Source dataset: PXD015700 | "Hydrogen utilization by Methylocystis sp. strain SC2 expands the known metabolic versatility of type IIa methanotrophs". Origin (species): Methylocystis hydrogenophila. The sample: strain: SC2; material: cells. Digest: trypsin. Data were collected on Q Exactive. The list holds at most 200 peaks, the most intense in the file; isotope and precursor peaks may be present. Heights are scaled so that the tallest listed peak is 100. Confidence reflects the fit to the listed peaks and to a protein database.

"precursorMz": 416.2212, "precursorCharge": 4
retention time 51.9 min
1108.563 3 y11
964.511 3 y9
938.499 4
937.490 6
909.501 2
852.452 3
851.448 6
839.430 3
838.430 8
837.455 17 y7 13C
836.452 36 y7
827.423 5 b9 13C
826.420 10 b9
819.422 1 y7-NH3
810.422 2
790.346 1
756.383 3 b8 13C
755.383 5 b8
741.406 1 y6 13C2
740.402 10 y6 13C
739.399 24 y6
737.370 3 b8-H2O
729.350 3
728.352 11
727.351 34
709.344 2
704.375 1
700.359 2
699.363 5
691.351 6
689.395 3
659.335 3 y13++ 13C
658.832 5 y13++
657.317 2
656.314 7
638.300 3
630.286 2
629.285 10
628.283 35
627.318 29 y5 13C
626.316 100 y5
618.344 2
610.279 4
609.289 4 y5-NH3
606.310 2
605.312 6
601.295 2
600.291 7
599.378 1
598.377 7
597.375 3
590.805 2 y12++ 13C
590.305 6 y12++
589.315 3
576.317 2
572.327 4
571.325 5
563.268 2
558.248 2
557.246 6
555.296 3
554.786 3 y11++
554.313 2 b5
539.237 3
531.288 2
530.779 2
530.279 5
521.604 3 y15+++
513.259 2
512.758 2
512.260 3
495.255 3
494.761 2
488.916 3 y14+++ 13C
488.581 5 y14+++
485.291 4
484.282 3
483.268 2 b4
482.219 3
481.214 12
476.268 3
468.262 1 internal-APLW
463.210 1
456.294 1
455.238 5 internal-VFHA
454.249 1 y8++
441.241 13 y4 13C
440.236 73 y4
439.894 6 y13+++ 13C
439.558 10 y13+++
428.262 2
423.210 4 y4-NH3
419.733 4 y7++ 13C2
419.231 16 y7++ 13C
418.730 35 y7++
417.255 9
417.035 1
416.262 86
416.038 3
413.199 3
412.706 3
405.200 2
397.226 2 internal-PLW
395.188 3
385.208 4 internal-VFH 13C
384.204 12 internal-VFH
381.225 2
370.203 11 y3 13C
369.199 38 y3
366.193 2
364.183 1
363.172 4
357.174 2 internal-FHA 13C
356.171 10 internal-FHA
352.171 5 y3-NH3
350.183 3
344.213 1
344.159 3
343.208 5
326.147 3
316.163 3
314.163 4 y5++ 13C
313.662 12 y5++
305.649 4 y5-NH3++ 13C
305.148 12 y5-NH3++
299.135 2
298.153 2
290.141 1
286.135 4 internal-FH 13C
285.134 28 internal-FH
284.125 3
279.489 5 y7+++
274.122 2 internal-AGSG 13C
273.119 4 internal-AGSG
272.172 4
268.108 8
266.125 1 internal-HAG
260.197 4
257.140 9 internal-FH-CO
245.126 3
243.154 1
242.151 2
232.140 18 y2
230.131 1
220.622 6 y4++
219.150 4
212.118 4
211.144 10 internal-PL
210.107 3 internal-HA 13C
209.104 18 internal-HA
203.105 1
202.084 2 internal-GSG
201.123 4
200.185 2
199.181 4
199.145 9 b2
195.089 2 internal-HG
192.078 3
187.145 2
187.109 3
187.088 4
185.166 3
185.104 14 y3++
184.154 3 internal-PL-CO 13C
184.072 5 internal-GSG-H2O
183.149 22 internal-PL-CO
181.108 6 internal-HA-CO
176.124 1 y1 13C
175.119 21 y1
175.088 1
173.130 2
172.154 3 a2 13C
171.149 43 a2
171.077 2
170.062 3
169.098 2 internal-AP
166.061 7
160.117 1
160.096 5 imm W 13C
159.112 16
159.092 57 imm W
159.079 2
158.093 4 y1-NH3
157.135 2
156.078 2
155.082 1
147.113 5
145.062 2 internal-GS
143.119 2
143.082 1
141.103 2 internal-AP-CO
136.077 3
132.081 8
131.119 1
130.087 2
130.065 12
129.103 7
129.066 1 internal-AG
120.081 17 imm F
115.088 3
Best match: VVFHAGSGAPLWAHGR
Confidence in the match: 0.99
Modifications: none
Calculated mass: 1660.8586 Da
Bonds covered: 14 of 15
Protein match: SDR family NAD(P)-dependent oxidoreductase (F7D13_12040, A0ABX6EIU5)
Protein positions: 1139-1154